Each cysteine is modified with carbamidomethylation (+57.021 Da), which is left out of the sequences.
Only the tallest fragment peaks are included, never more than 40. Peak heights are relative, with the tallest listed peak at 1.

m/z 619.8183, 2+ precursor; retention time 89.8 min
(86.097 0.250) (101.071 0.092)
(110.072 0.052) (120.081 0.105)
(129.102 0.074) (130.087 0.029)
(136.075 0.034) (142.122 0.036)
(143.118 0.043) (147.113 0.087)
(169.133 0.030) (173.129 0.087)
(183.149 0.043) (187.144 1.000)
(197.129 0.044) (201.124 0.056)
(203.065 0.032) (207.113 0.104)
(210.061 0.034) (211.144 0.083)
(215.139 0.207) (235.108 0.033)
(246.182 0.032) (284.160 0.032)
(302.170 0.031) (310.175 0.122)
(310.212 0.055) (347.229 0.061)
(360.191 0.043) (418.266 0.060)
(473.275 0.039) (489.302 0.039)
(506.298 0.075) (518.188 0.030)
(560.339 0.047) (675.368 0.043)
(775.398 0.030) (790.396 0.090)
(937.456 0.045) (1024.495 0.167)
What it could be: {"TLSFDDAAATVK": "99%"}
PTMs: none; Theoretical neutral mass: 1237.6190 Da; Bonds covered: 10 of 11; From protein: Acyl-CoA-binding protein homolog 1 (acbp-1, O01805); Position in protein: 2-13; Stretches of unproven order: T1-L2
Peak labels:
86.097	immonium L/I
120.081	immonium F
129.102	y1-H2O
130.087	y1-NH3
147.113	y1
173.129	LS-CO internal
187.144	a2
197.129	b2-H2O
201.124	LS internal
207.113	SF-CO internal
215.139	b2
235.108	SF internal
246.182	y2
284.160	b3-H2O
302.170	b3
347.229	y3
418.266	y4
489.302	y5
560.339	y6
675.368	y7
790.396	y8
937.456	y9
1024.495	y10

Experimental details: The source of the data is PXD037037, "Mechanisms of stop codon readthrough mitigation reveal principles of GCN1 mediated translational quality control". The study's record names Caenorhabditis elegans and Homo sapiens. The protease here was trypsin. MS/MS on Q Exactive HF, fragmentation by HCD.